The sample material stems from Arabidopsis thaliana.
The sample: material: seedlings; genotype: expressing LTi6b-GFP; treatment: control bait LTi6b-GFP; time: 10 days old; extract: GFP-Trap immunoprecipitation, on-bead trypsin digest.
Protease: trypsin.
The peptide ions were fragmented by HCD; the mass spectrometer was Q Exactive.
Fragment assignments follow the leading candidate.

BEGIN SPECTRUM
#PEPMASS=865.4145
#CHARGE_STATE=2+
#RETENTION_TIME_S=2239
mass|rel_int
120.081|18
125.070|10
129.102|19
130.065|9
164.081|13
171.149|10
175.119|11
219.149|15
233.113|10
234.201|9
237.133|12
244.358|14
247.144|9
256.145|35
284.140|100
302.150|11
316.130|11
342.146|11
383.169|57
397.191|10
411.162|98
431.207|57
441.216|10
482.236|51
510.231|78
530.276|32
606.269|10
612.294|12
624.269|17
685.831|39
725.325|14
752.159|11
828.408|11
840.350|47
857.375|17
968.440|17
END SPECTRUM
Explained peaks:
ion	m/z
y(2)+ +VD	233.113
b(4)+	411.162
b(5)+ +V	510.231
b(6)+ +N	624.269
b(7)+ +T	725.325
b(8)+ +D	840.350
b(9)+ +K	968.440
b(6)-H2O+	606.269
a(4)+	383.169
a(5)+	482.236
internal PWF	431.207
internal PWFV	530.276
imm F	120.081
Interpretation: ASDHVNTDKPWFVVD
Reliability: 99%
Mass error: +2.1 ppm | Matched intensity: 55% | Backbone bonds with an ion: 7 of 14 | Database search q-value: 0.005 | Source protein: Large ribosomal subunit protein uL13c (RPL13, Q9SYL9) | Location: 95-109 | Measured neutral mass: 1728.814 Da | Residues the ladder does not order: A1-H4, P10-V13, V14-D15